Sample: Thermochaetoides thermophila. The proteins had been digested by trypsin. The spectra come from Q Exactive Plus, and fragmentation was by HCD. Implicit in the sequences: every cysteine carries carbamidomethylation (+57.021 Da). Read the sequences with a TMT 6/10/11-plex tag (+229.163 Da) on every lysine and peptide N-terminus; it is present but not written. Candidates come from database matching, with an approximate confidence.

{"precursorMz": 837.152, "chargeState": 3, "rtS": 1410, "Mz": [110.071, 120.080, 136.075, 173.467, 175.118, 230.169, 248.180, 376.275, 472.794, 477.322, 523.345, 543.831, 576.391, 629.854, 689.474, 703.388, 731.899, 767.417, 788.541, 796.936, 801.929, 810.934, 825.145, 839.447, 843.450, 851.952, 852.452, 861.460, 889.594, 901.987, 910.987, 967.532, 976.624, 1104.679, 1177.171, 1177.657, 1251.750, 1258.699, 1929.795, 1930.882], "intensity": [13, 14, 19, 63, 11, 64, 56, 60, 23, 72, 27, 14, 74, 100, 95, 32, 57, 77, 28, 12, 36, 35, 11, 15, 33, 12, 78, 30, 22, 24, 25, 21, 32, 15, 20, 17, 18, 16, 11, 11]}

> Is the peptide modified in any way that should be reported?
No, none.

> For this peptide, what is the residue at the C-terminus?
It is lysine (K).

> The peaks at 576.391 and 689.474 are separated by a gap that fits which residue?
The gap amounts to 113.083; the matching residue is leucine or isoleucine (L/I) at residue mass 113.084.

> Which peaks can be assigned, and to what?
{"376.275": "y(1)", "477.322": "y(2)", "576.391": "y(3)", "689.474": "y(4)", "788.541": "y(5)", "889.594": "y(6)", "976.624": "y(7)", "1104.679": "y(9)", "1251.750": "y(10)", "472.794": "b(4)^2", "543.831": "b(6)^2", "1258.699": "b(8)", "629.854": "b(8)^2", "703.388": "b(9)^2", "731.899": "b(10)^2", "767.417": "b(11)^2", "810.934": "b(12)^2", "861.460": "b(13)^2", "910.987": "b(14)^2", "967.532": "b(15)^2", "839.447": "y(15)-17^2", "801.929": "b(12)-18^2", "852.452": "b(13)-18^2", "901.987": "b(14)-18^2", "120.080": "F immonium", "230.169": "tag ion"}

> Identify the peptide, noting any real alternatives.
EKVEAAGDFGASTVLVTK - secure

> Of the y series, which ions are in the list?
y1, y2, y3, y4, y5, y6, y7, y9 and y10.

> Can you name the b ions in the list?
b4, b6, b8, b9, b10, b11, b12, b13, b14 and b15.

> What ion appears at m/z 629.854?
m/z: 629.854 | Ion: b(8)^2 | Description: the first 8 residues (EKVEAAGD), charge 2+

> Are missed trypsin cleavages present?
Yes, 1; the enzyme did not cut after K2.